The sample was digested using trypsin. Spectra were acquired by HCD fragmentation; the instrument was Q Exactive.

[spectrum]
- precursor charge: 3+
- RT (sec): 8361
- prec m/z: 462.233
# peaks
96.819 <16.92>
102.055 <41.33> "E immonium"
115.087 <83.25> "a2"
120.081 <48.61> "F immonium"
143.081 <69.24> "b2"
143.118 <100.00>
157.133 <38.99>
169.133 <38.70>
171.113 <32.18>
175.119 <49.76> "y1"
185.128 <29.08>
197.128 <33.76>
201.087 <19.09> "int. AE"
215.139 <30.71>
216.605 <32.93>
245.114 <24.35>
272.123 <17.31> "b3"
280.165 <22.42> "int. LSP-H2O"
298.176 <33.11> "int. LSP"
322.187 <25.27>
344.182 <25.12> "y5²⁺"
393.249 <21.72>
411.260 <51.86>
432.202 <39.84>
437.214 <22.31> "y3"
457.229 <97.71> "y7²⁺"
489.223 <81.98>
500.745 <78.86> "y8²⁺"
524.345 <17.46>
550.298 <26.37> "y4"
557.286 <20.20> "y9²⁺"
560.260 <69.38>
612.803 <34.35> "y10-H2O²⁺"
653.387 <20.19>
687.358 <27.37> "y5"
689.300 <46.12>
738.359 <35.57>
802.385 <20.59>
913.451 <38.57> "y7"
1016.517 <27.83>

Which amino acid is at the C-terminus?
It is arginine (R).

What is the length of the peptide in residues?
Peptide length = 12 residues.

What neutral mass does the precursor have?
Applying (m/z − 1.00728) × 3 yields 1383.677 Da.

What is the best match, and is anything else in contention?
{"AAELSPEHLFDR": 0.99}
Probably mixed in: AVPVTLIEAGPC[Carbamidomethyl]R/3 at m/z 461.59, with 171.113 -> b2, 432.202 -> y3, 489.223 -> y4, 560.260 -> y5, 689.300 -> y6, 802.385 -> y7, 1016.517 -> y9